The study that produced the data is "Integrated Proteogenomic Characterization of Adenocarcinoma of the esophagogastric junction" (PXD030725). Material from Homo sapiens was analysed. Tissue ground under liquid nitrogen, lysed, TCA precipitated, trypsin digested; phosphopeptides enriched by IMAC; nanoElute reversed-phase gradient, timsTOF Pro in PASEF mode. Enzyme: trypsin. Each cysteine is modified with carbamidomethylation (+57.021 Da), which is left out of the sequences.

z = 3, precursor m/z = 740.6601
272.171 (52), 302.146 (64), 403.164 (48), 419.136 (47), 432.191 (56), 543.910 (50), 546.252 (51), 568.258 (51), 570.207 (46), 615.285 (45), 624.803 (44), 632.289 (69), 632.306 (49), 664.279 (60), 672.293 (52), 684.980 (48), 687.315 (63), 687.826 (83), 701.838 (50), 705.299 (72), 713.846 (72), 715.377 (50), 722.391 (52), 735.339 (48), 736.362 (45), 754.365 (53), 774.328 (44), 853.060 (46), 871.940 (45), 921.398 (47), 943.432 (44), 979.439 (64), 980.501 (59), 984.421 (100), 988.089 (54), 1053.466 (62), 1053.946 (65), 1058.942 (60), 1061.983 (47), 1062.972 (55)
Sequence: PACEQIYNLFHAADPCASR
Estimated confidence: 0.25
Alternatives: PDFFDPASIM(ox)DESVLGVSMF (prob. 0.05)
Observed mass: 2218.958 Da
Fragment annotation (best match):
y6: 705.30
y9 +HAA: 984.42
y18^2: 1061.98
b11^2: 687.32
y18-17^2: 1053.47
b12-18^2: 713.85